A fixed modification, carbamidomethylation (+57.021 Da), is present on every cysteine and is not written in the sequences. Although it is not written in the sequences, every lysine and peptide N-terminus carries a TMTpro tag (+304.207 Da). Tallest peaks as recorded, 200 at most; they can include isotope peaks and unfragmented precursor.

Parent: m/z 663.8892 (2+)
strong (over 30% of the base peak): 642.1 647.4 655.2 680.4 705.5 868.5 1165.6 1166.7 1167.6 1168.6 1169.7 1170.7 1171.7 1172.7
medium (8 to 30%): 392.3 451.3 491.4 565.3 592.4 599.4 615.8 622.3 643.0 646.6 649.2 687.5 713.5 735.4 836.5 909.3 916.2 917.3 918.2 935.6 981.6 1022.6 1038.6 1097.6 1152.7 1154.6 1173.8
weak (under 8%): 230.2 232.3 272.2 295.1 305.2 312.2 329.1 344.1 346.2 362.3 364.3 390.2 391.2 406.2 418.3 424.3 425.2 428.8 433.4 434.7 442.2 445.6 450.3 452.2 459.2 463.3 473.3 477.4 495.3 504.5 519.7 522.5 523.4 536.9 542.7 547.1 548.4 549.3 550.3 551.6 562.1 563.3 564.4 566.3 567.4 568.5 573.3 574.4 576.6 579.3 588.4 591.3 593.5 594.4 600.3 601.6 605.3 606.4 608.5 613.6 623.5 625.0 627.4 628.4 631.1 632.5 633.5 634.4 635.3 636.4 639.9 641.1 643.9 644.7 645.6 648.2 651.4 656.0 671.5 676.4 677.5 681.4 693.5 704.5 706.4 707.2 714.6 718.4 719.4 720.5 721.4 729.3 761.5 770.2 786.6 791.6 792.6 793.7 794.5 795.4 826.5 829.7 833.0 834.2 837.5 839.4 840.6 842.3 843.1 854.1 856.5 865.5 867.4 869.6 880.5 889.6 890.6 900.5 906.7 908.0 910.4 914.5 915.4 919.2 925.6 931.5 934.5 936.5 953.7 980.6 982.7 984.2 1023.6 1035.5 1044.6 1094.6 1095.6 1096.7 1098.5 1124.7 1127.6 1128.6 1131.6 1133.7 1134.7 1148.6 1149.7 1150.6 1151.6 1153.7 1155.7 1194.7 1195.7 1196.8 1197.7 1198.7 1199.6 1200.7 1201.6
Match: SVTIYLGNR [firm]
Mods: only the fixed ones
Share of listed intensity explained: 23%
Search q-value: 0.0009
Source protein: S-arrestin (SAG, P10523)
Residues: 25-33
Neutral mass: 1325.764 Da
Peaks accounted for: 346.2 (y3+), 622.3 (y5+), 735.4 (y6+), 836.5 (y7+), 935.6 (y8+), 392.3 (b1+), 491.4 (b2+), 592.4 (b3+), 705.5 (b4+), 868.5 (b5+), 981.6 (b6+), 1038.6 (b7+), 1152.7 (b8+), 329.1 (y3-NH3+), 473.3 (b2-H2O+), 574.4 (b3-H2O+), 687.5 (b4-H2O+), 1134.7 (b8-H2O+), 463.3 (a2+), 564.4 (a3+), 655.2 (p-H2O++), 593.5 (b3+ iso1), 623.5 (y5+ iso1), 706.4 (b4+ iso1), 837.5 (y7+ iso1), 869.6 (b5+ iso1), 936.5 (y8+ iso1), 982.7 (b6+ iso1), 1153.7 (b8+ iso1)

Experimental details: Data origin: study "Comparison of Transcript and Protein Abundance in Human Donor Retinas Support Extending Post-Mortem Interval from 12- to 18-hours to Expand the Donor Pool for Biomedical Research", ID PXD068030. The sample comes from Homo sapiens. Sample details: material: retina (macular punch inferior to fovea); mixed in multiplex: post-mortem interval 12 h and 18 h, 7 donors; fraction: high pH fraction 26% acetonitrile. The digestion used trypsin. Spectra were acquired by CID fragmentation; the instrument was Orbitrap Eclipse. The fragment scans are low resolution (about ±0.5 m/z).